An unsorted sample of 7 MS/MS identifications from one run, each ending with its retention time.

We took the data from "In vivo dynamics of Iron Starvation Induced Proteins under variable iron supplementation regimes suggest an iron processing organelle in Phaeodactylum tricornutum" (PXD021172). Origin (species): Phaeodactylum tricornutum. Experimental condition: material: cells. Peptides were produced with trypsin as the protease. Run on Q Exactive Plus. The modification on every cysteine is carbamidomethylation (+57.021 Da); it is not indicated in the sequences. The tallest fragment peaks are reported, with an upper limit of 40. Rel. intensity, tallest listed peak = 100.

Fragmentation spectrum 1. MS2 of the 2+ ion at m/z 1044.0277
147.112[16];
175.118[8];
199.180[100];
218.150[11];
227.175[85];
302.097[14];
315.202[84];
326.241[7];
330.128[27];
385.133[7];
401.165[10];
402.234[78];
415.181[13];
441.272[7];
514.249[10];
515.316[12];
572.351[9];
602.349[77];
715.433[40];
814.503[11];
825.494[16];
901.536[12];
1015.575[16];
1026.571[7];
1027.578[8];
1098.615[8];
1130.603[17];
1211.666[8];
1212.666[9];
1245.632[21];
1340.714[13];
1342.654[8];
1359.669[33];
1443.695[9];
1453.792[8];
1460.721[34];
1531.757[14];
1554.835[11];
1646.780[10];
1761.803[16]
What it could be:
1. LIVDDATNDDNSVISLSPAK (99%)
Fragment assignments: {"147.11": "y1", "199.18": "a2", "218.15": "y2", "227.18": "b2", "302.10": "int. DDA", "315.20": "y3", "326.24": "b3", "330.13": "int. VDD", "401.17": "int. VDDA", "402.23": "y4", "441.27": "b4", "515.32": "y5", "602.35": "y6", "715.43": "y7", "814.50": "y8", "901.54": "y9", "1015.58": "y10", "1130.60": "y11", "1245.63": "y12", "1342.65": "y13-17", "1359.67": "y13", "1443.70": "y14-17", "1460.72": "y14", "1531.76": "y15", "1646.78": "y16", "1761.80": "y17"}
tR = 56.5 min

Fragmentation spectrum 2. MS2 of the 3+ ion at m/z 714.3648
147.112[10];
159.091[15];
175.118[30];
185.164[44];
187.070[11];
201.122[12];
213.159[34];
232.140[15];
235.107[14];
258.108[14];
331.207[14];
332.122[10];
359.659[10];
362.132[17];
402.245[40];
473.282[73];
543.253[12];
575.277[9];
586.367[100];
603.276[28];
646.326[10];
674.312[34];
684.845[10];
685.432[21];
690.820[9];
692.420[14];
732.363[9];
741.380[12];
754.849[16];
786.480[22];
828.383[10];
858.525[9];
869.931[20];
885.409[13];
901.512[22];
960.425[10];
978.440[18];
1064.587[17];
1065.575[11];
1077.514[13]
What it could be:
1. VLFSDGTEEVYDTVLAAVGR (99%)
Fragment assignments: {"175.12": "y1", "185.16": "a2", "201.12": "int. TV", "213.16": "b2", "232.14": "y2", "235.11": "int. FS", "331.21": "y3", "402.25": "y4", "473.28": "y5", "586.37": "y6", "685.43": "y7", "786.48": "y8", "901.51": "y9", "960.43": "b9-18", "978.44": "b9", "1077.51": "b10"}
tR = 87.8 min

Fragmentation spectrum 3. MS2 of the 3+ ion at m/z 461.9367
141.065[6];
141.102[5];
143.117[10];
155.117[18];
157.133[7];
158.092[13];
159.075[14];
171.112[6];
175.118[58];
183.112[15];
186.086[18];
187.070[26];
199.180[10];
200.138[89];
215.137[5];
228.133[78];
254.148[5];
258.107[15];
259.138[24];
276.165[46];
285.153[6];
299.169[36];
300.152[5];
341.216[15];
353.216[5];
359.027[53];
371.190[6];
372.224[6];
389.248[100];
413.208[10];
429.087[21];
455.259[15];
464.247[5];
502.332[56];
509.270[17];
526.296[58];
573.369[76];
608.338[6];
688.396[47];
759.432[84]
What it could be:
1. NILNAVADALLTR (99%)
Fragment assignments: {"143.12": "int. AV-28", "158.09": "y1-17", "159.08": "int. AD-28", "171.11": "int. AV", "175.12": "y1", "186.09": "int. NA", "187.07": "int. AD", "200.14": "a2", "215.14": "int. LT", "228.13": "b2", "258.11": "int. ADA", "259.14": "y2-17", "276.17": "y2", "285.15": "int. NAV", "299.17": "int. LNA", "300.15": "int. DAL", "341.22": "b3", "371.19": "int. ADAL", "372.22": "y3-17", "389.25": "y3", "455.26": "b4", "502.33": "y4", "509.27": "b5-17", "526.30": "b5", "573.37": "y5", "608.34": "b6-17", "688.40": "y6", "759.43": "y7"}
tR = 81.1 min

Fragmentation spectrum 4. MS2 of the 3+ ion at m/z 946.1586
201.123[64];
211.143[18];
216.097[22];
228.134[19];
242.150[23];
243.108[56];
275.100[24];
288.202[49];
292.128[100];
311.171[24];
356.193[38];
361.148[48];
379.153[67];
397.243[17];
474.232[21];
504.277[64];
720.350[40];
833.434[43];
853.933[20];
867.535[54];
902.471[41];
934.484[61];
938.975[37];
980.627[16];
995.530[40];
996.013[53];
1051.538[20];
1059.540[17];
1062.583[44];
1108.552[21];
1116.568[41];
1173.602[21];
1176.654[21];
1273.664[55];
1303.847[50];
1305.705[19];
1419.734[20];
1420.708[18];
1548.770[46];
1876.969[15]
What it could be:
1. YQSLINQINTLEDELKTLTDSELR (99%)
Fragment assignments: {"201.12": "int. SL", "216.10": "int. QS", "228.13": "int. IN", "242.15": "int. QI", "243.11": "int. NQ", "275.10": "b2-17", "288.20": "y2", "292.13": "b2", "356.19": "int. INQ", "361.15": "b3-18", "474.23": "b4-18", "504.28": "y4", "720.35": "y6", "833.43": "y7", "934.48": "y8", "938.98": "y16(2+)", "995.53": "y17(2+)", "1059.54": "y18(2+)", "1062.58": "y9", "1116.57": "y19(2+)", "1419.73": "y12", "1548.77": "y13", "1876.97": "y16"}
tR = 92.5 min

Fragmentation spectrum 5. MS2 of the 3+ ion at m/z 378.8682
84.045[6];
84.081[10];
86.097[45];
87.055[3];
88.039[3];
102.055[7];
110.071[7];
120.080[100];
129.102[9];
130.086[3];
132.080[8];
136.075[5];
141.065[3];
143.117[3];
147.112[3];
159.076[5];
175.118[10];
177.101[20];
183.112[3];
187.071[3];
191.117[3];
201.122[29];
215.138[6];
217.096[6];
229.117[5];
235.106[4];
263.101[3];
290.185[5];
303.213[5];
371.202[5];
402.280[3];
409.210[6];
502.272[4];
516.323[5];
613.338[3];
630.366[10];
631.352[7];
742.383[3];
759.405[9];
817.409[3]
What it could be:
1. FDLENNVRK (99%)
Fragment assignments: {"84.05": "imm(E-18)", "84.08": "imm(K-17)", "86.10": "imm(L/I)", "87.06": "imm(N)", "88.04": "imm(D)", "102.06": "imm(E)", "120.08": "imm(F)", "129.10": "y1-18", "130.09": "y1-17", "147.11": "y1", "201.12": "int. DL-28", "229.12": "int. DL", "235.11": "a2", "263.10": "b2", "303.21": "y2", "371.20": "y6-18(2+)", "402.28": "y3", "516.32": "y4", "613.34": "y5-17", "630.37": "y5", "742.38": "y6-17", "759.41": "y6"}
tR = 23.3 min

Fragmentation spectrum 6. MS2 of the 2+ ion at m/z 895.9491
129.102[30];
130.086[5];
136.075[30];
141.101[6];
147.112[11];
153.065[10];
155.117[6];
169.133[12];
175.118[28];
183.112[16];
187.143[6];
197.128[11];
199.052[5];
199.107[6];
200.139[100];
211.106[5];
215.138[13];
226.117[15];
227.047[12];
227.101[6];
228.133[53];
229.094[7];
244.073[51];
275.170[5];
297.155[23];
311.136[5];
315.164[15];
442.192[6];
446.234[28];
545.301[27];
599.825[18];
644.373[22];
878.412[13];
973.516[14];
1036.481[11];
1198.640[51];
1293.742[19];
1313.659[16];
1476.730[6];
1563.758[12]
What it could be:
1. NISYDPQSEIVVGNGAK (99%)
Fragment assignments: {"129.10": "y1-18", "130.09": "y1-17", "136.08": "imm(Y)", "147.11": "y1", "200.14": "a2", "211.11": "b2-17", "226.12": "int. PQ", "228.13": "b2", "229.09": "int. GNG", "275.17": "y3", "297.16": "b3-18", "315.16": "b3", "442.19": "int. PQSE", "446.23": "y5", "545.30": "y6", "599.83": "y12(2+)", "644.37": "y7", "973.52": "y10", "1198.64": "y12", "1313.66": "y13", "1476.73": "y14", "1563.76": "y15"}
tR = 43.8 min

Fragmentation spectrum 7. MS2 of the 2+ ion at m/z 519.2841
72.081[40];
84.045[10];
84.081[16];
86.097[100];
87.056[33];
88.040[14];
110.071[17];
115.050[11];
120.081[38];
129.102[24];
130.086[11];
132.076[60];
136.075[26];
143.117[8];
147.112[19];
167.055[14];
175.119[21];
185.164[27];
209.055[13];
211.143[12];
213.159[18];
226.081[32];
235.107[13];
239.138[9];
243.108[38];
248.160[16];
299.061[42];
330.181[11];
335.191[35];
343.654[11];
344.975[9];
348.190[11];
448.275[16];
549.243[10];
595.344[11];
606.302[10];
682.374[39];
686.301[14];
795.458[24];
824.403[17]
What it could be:
1. NQLSFLSTK (99%)
Fragment assignments: {"84.05": "imm(Q-17)", "84.08": "imm(K-17)", "86.10": "imm(L/I)", "87.06": "a1", "120.08": "imm(F)", "129.10": "y1-18", "130.09": "y1-17", "147.11": "y1", "226.08": "b2-17", "235.11": "int. SF", "243.11": "b2", "248.16": "y2", "330.18": "int. LSF-18", "335.19": "y3", "348.19": "int. LSF", "448.28": "y4", "595.34": "y5", "682.37": "y6", "795.46": "y7"}
tR = 41.2 min